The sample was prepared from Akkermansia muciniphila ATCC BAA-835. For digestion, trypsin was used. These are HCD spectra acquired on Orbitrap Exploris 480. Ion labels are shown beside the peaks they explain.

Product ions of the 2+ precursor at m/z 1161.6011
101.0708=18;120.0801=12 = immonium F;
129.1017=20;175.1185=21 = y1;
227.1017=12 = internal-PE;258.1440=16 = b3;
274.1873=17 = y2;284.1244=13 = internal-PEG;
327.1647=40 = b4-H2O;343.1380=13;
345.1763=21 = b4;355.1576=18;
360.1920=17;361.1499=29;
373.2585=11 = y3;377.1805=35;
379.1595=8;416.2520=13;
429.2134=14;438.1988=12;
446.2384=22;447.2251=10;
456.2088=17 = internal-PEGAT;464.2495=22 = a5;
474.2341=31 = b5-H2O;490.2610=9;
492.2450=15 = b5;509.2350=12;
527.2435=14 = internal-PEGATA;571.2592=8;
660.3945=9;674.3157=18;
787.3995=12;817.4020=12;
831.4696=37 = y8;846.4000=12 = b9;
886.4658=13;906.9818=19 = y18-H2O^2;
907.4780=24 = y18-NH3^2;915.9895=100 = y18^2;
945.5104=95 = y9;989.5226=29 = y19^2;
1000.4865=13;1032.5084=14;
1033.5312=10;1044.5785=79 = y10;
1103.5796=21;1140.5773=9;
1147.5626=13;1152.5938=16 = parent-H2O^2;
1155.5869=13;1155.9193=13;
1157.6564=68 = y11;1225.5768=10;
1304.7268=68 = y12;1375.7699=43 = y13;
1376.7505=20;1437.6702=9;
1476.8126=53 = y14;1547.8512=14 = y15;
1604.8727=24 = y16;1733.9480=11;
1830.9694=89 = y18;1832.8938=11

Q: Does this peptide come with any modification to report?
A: No, none.

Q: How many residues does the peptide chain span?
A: 23 residues in total.

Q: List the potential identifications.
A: SGISFPEGATAFLVNGNSSLVVR 90%

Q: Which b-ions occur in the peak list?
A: b3, b4, b5 and b9.

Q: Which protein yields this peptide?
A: Type II and III secretion system protein (Amuc_1098, B2UR39), residues 475 to 497.

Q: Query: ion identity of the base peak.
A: mz=915.9895; ion=y18^2; description=the last 18 residues (PEGATAFLVNGNSSLVVR), charge 2+

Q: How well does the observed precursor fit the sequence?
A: The deviation from the calculated m/z of 1161.6081 is -6.0 ppm.